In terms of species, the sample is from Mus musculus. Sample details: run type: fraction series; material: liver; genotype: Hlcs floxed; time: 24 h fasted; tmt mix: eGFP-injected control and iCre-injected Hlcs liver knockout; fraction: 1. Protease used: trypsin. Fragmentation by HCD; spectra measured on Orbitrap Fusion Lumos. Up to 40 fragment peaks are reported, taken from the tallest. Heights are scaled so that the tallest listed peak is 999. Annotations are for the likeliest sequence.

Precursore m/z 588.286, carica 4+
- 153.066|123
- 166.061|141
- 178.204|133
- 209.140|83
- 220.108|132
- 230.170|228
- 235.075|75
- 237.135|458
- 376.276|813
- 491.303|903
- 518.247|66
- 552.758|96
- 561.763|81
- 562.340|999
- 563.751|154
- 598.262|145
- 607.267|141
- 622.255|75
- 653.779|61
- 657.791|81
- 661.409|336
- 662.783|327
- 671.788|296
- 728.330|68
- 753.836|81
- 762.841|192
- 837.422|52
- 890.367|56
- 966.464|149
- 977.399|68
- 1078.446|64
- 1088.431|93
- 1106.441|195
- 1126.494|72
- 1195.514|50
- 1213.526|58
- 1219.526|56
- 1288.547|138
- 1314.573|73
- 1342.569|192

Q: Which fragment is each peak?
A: 209.140 a2; 230.170 cleaved tag; 235.075 int(SM(+15.99)); 237.135 b2; 376.276 y1; 491.303 y2; 562.340 y3; 563.751 b9(2+); 598.262 b10-18(2+); 607.267 b10(2+); 661.409 y4; 662.783 b11-18(2+); 671.788 b11(2+); 728.330 b12(2+); 762.841 b13-18(2+); 837.422 b7; 966.464 b8; 1126.494 b9; 1195.514 b10-18; 1213.526 b10; 1314.573 a11; 1342.569 b11

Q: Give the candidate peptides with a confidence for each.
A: VHTVRDEEC(+57.02)SELSM(+15.99)VADK(+229.16)
Chance of being right: 99%

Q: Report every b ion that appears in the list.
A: b2, b7, b8, b9, b10, b11 and b12.

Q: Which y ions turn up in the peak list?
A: y1, y2, y3 and y4.